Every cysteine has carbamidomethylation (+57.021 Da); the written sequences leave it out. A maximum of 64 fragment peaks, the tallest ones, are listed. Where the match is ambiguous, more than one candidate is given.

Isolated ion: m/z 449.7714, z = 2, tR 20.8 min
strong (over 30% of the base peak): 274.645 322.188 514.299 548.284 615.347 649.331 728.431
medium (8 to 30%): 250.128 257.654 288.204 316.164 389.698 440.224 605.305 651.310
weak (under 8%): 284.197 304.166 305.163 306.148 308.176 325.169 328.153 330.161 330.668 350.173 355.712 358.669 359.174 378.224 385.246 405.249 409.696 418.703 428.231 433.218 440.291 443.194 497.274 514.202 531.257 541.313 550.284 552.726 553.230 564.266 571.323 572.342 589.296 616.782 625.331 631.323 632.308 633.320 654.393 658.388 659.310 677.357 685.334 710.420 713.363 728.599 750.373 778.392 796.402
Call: AVLTPELR
Posterior probability: 98%
Formula: C40H71N11O12
Precursor mass error: -0.1 ppm
Share of listed intensity explained: 30%
Bonds covered: 4 of 7
Protein match: Non-ribosomal peptide synthase MxaA (MXAN_4525, Q1D3T0)
Location: 31-38
Taxon: Myxococcus xanthus
Order not fixed by the main ion series: A1-V2, P5-E6, L7-R8
Annotation: 288.204 = y2, 514.299 = y4, 257.654 = y4 2+, 615.347 = y5, 308.176 = y5 2+, 728.431 = y6, 284.197 = b3, 385.246 = b4, 497.274 = y4-NH3, 710.420 = y6-H2O, 355.712 = y6-H2O 2+, 405.249 = y7-H2O 2+, 328.153 = int TPE

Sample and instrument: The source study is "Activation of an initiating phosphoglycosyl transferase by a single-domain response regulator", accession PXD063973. Species: Myxococcus xanthus DK 1622. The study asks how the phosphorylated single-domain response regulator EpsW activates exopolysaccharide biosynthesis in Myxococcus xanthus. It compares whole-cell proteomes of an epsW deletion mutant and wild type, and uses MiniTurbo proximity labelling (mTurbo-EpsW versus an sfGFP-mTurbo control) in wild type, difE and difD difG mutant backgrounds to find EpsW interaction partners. Conditions of this sample: strain: DK1622 background; material: cells. Peptides were generated by digestion with trypsin. Spectra were recorded on Orbitrap Exploris 480 using HCD fragmentation.